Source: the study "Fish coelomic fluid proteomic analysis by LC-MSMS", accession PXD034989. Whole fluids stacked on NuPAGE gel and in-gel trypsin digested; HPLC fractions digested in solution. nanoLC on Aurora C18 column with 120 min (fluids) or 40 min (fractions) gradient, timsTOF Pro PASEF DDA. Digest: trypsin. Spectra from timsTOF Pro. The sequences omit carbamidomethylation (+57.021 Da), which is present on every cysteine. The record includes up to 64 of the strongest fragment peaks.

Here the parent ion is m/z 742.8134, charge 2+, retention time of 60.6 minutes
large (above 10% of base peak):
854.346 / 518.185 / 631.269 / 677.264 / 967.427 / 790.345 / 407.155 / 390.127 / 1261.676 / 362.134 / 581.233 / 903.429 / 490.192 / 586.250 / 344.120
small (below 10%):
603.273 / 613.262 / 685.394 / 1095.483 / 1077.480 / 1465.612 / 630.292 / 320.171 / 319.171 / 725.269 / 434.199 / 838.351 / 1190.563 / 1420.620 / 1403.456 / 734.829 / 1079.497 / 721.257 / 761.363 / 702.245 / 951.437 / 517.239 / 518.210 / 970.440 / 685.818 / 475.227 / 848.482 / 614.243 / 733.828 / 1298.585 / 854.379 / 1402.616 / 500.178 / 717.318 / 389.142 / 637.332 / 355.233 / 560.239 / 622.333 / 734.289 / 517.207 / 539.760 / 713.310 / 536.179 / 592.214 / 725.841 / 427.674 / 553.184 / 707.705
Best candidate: [-17.0265]-QDYQLLCM[+15.9949]DGSR 0.99
PTMs: cyclisation to pyroglutamate on the N-terminus and oxidation on M8
Chemical formula: C60H93N17O23S2
Calculated mass: 1483.6072 Da
Mass error: +3.4 ppm
Share of listed intensity explained: 70%
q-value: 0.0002
Order taken from the database: Q1-Y3, L6-C7, G10-R12
Fragment ions:
319.171: y_3+
355.233: int(QLL)
362.134: a_3+
390.127: b_3+
407.155: int(DYQ)
427.674: y_7++
434.199: y_4+
490.192: a_4+
500.178: b_4-H2O+
518.185: b_4+
536.179: int(LCM[+15.9949]D)
581.233: y_5+
603.273: a_5+
613.262: b_5-H2O+
614.243: b_5-NH3+
631.269: b_5+
677.264: y_6-CH4SO+
734.289: precursor-NH3++
790.345: y_7-CH4SO+
854.346: y_7+
903.429: y_8-CH4SO+
967.427: y_8+
1077.480: y_9-H2O+
1095.483: y_9+